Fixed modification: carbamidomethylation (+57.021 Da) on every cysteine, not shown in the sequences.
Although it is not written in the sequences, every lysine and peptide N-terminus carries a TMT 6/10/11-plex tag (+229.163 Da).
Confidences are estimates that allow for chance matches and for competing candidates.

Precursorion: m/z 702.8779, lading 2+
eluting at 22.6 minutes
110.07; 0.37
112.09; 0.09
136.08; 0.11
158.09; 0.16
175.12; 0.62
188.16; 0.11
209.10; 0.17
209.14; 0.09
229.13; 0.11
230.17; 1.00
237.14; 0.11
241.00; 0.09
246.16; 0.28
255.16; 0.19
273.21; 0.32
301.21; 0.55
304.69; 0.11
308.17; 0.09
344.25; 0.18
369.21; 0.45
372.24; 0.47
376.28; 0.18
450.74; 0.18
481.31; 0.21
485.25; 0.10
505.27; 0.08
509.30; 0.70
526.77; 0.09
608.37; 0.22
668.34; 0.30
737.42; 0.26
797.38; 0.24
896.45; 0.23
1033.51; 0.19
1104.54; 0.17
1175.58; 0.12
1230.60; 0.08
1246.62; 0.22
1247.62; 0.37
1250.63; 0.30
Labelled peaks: {"230.17": "intact tag", "509.30": "b3", "175.12": "y1", "301.21": "b1", "372.24": "b2", "369.21": "b5++", "110.07": "Imm-H", "273.21": "a1", "668.34": "y6", "246.16": "y2", "737.42": "b5", "797.38": "y7", "896.45": "y8", "608.37": "b4", "481.31": "a3", "1033.51": "y9", "450.74": "b6++", "344.25": "a2", "209.10": "int. AH", "1104.54": "y10", "158.09": "y1-NH3", "229.13": "y2-NH3", "136.08": "Imm-Y", "237.14": "int. HV", "485.25": "b7-H2O++", "209.14": "int. HV-CO", "112.09": "Imm-R-NH3", "308.17": "int. AHV", "505.27": "y5"}
Best hit: AAHVEYSTAAR (very high)
Modified residues: only the fixed ones
Intensity explained: 81%
Bonds covered: 8 of 10
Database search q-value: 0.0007
Order not shown by the fragments: S7-A9

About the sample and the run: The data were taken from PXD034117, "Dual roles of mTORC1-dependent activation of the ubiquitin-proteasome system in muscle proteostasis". Material from Mus musculus was analysed. Enzyme used for proteolysis: trypsin. MS used: Q Exactive HF.